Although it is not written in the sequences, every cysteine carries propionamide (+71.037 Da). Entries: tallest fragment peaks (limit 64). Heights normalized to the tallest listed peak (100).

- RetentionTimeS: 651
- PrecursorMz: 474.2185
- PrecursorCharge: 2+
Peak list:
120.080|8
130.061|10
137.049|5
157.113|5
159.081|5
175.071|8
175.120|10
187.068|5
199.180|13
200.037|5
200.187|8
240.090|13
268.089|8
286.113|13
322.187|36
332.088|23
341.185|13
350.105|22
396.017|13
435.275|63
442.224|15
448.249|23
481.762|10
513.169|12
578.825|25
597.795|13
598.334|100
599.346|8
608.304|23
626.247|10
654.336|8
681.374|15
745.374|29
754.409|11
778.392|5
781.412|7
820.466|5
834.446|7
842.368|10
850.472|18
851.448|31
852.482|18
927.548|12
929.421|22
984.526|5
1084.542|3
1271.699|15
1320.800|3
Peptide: DSM(ox)YLFR (confidence 0.99)
Precursor mass error: +0.6 ppm; Bond coverage: 5 of 6; From protein: Titin (A0A8P4FY84)
What each peak is:
immonium F 120.080
a2 175.071
y1 175.120
y2 322.187
b3-H2O 332.088
b3 350.105
y3 435.275
parent-CH4SO++ 442.224
b4 513.169
y4 598.334
b5 626.247
y5-CH4SO 681.374
y5 745.374

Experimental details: In terms of species, the sample is from Dicentrarchus labrax. Sample details: run type: pooled QC. The protease used was trypsin. The instrument used was TripleTOF 5600.